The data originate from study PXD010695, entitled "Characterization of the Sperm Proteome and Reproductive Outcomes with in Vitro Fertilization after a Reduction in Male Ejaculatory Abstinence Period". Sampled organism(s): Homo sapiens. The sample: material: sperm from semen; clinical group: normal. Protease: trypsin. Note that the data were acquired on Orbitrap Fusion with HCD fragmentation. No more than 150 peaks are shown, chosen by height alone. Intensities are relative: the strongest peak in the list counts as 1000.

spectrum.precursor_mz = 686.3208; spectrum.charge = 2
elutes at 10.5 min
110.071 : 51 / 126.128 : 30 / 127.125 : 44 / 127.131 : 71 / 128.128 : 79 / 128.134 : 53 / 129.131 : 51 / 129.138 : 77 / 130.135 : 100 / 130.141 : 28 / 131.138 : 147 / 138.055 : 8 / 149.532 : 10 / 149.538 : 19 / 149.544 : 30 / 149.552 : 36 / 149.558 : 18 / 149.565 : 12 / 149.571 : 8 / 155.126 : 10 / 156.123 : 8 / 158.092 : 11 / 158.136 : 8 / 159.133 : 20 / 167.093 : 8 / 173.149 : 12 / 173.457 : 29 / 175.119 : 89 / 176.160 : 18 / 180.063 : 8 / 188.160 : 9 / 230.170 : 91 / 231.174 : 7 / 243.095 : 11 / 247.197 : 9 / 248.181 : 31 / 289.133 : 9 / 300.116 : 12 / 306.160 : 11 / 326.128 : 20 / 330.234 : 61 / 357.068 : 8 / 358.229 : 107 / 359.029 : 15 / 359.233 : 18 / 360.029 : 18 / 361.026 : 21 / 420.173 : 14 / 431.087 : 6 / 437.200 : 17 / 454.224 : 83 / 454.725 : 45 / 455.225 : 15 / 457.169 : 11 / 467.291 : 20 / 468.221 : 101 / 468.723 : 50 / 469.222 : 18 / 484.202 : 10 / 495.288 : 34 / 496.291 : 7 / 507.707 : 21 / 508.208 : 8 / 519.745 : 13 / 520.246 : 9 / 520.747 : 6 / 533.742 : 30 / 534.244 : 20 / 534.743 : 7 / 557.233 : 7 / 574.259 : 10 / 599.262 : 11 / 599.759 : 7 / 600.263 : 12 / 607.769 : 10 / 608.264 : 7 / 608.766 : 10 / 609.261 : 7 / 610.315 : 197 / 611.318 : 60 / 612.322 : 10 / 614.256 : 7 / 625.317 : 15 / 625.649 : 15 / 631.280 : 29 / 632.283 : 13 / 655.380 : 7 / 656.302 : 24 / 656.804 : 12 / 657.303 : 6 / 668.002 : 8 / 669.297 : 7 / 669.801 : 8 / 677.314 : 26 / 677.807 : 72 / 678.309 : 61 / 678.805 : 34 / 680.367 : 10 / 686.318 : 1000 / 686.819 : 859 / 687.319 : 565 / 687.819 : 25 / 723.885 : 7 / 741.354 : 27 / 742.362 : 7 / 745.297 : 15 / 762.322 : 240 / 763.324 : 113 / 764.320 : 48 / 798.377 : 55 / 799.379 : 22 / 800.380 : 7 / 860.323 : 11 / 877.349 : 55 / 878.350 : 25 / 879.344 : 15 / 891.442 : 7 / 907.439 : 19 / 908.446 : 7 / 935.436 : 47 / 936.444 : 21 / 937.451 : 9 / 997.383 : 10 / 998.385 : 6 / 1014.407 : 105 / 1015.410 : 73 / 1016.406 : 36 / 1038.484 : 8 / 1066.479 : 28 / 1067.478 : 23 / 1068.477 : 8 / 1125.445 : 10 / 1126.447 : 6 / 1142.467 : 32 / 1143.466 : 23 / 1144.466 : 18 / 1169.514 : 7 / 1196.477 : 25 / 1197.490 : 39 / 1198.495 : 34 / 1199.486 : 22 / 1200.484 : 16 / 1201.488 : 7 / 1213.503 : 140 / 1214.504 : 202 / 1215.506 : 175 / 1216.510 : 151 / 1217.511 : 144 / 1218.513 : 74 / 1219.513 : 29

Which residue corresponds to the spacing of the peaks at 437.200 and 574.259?
The gap is 137.059, which matches histidine (H), residue mass 137.059.

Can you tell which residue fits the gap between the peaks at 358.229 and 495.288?
The gap equals 137.059 and corresponds to histidine (H), which has a residue mass of 137.059.

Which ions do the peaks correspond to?
110.071 immonium H, 126.128 reporter, 127.125 reporter, 127.131 reporter, 128.128 reporter, 128.134 reporter, 129.131 reporter, 129.138 reporter, 130.135 reporter, 130.141 reporter, 131.138 reporter, 158.092 y1-NH3, 175.119 y1, 230.170 whole tag, 231.174 whole tag M+1, 289.133 y2-NH3, 306.160 y2, 326.128 int MGH, 330.234 a1, 358.229 b1, 359.233 b1 M+1, 420.173 y3-NH3, 437.200 y3, 457.169 int MGHM, 467.291 a2, 468.221 b6(2+), 468.723 b6(2+) M+1, 469.222 b6(2+) M+2, 495.288 b2, 496.291 b2 M+1, 507.707 y8(2+), 508.208 y8(2+) M+1, 533.742 b7(2+), 534.244 b7(2+) M+1, 534.743 b7(2+) M+2, 557.233 y4-NH3, 574.259 y4, 599.262 b8(2+), 599.759 b8(2+) M+1, 610.315 b3, 611.318 b3 M+1, 612.322 b3 M+2, 614.256 y5-NH3, 631.280 y5, 632.283 y5 M+1, 677.314 precursor-H2O(2+), 677.807 precursor-NH3(2+), 678.309 precursor-NH3(2+) M+1, 678.805 precursor-NH3(2+) M+2, 686.318 precursor(2+), 686.819 precursor(2+) M+1, 687.319 precursor(2+) M+2, 687.819 precursor(2+) M+3, 741.354 b4, 742.362 b4 M+1, 745.297 y6-NH3, 762.322 y6, 763.324 y6 M+1, 764.320 y6 M+2, 798.377 b5, 799.379 b5 M+1, 800.380 b5 M+2, 860.323 y7-NH3, 877.349 y7, 878.350 y7 M+1, 907.439 a6, 908.446 a6 M+1, 935.436 b6, 936.444 b6 M+1, 937.451 b6 M+2, 997.383 y8-NH3, 998.385 y8-NH3 M+1, 1014.407 y8, 1015.410 y8 M+1, 1016.406 y8 M+2, 1038.484 a7, 1066.479 b7, 1067.478 b7 M+1, 1068.477 b7 M+2

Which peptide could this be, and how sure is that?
{"[TMT6plex]-QHDMGHMMR": "99%"}

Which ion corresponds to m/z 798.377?
The ion at m/z 798.377 is b5, corresponding to the first 5 residues (QHDMG), charge 1+.

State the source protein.
Fibronectin (FN1, P02751), residues 487 to 495.

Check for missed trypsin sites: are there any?
No, none.